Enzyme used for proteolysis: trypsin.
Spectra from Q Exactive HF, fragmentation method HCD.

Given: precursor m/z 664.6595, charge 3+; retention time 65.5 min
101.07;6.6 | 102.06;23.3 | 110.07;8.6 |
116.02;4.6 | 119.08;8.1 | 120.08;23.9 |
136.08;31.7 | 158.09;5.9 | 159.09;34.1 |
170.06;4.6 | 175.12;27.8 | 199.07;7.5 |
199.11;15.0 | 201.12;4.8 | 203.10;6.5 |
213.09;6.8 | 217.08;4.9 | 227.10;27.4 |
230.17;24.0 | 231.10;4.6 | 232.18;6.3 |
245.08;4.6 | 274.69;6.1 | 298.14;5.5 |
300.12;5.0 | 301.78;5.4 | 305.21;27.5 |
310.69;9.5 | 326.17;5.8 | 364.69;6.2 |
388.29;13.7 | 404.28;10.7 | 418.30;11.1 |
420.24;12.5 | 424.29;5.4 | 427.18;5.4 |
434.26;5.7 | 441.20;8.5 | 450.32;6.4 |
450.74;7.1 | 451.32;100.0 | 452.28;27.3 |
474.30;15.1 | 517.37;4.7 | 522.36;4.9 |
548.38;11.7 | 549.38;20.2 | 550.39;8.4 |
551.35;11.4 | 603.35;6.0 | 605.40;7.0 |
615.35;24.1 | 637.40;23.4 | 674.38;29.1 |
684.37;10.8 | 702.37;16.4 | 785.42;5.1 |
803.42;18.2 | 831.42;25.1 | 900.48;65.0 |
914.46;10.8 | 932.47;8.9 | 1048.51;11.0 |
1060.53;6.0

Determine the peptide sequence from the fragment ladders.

Precursor (3+) at m/z 664.6595: neutral mass 1990.957 Da.

y series | from C-terminus | start H2O + H+ (19.018):
y1 175.12: +156.10 = R
y 474.30: +299.18 = maybe L/I + W; order not shown
y 603.35: +129.05 = E
y 674.38: +71.03 = A
y 803.42: +129.04 = E
y 900.48: +97.06 = P
Mass difference, last y ion to MH+: 1091.48 = a gap of unknown composition

b series, read from the N-terminus, beginning at a proton (1.007):
b1 452.28: +451.27 = F with the terminal +304.21
b2 615.35: +163.07 = Y
b3 702.37: +87.02 = S
b4 831.42: +129.05 = E
b5 932.47: +101.05 = T

From b 932.47, y 900.48 and the neutral mass: 160.02 = C(+57.02)

Reading, N- to C-terminus: [+304.2071]-FYSETC[+57.0215]PEAE{299.18}R (unresolved stretches are given as masses).

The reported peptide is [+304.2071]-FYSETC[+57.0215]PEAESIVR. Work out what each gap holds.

The gap of 299.18 is SIV, calculated 299.185.
Its calculated mass is 1990.963 Da, and the precursor gives 1990.957.

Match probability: 99%
What each peak is:
- y1, 175.12
- y4, 474.30
- y5, 603.35
- y6, 674.38
- y7, 803.42
- y8, 900.48
- y8^2, 450.74
- b1, 452.28
- b2, 615.35
- b3, 702.37
- b4, 831.42
- b5, 932.47
- y1-17, 158.09
- b3-18, 684.37
- b5-18, 914.46
- a1, 424.29
- internal SE-18, 199.07
- internal PE-28, 199.11
- internal SI, 201.12
- internal ET-28, 203.10
- internal ET-18, 213.09
- internal SE, 217.08
- internal PE, 227.10
- internal ET, 231.10
- internal PEA, 298.14
- internal PEAE, 427.18
- imm. E, 102.06
- imm. F, 120.08
- imm. Y, 136.08
- tag ion, 305.21